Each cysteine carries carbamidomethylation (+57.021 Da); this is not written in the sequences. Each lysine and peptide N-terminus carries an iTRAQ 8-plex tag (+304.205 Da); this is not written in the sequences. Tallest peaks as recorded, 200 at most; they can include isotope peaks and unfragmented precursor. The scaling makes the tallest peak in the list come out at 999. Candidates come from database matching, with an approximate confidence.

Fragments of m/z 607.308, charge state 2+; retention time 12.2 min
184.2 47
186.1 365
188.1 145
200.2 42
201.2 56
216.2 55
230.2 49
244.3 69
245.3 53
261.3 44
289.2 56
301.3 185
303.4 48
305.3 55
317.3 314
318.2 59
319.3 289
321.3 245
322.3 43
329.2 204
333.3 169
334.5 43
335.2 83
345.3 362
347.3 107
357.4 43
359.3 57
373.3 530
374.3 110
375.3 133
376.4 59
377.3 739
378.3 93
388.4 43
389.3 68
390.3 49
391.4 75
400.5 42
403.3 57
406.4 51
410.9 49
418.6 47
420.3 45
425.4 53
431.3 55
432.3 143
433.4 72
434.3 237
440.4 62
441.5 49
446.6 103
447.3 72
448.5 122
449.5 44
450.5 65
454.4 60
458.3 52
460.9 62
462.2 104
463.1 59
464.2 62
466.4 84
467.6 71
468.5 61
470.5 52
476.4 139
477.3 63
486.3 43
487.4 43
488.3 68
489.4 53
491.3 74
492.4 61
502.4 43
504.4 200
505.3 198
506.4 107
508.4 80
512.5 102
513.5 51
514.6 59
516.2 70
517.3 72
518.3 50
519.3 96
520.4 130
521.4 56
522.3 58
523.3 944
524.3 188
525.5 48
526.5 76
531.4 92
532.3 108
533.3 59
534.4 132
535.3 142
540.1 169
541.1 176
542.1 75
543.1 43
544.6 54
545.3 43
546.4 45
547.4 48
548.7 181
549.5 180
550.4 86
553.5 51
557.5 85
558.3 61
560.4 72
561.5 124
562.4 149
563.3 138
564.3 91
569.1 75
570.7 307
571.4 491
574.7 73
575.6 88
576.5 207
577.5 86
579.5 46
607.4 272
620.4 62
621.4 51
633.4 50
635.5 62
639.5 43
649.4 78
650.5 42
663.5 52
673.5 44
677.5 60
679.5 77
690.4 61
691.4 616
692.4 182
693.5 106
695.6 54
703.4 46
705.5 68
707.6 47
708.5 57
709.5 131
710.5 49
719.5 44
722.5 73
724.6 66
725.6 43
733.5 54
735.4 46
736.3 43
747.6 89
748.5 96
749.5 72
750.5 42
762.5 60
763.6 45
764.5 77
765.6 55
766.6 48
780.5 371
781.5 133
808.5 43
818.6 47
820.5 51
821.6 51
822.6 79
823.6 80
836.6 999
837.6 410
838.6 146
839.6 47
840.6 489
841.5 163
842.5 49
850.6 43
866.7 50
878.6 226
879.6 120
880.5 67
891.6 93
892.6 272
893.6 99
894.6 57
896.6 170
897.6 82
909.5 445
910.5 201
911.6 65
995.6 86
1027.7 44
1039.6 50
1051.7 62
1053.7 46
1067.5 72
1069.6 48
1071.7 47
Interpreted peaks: 466.4 y3, 523.3 y4, 709.5 y6, 780.5 y7, 434.3 b1, 576.5 b3, 691.4 b4, 748.5 b5, 1039.6 b7, 524.3 y4 isotope, 577.5 b3 isotope, 710.5 y6 isotope, 781.5 y7 isotope
Best hit: EAADGYQR
Estimated probability: 95%
Chemical formula: C44[13C]7H80N15[15N]O18; Monoisotopic mass: 1212.6042 Da; Backbone bonds with an ion: 6 of 7; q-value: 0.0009; From protein: Stress-induced-phosphoprotein 1 (Stip1, O35814); Protein positions: 463-470; Observed mass: 1212.601 Da

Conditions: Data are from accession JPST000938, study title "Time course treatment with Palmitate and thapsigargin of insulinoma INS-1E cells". Organism: Rattus rattus. Experimental condition: material: INS-1E insulinoma cells; strain: INS-1E. Digestion was done with trypsin. Fragment spectra were generated by CID and measured on LTQ Orbitrap Velos. Fragments were measured at unit resolution, so match them within 0.5 m/z.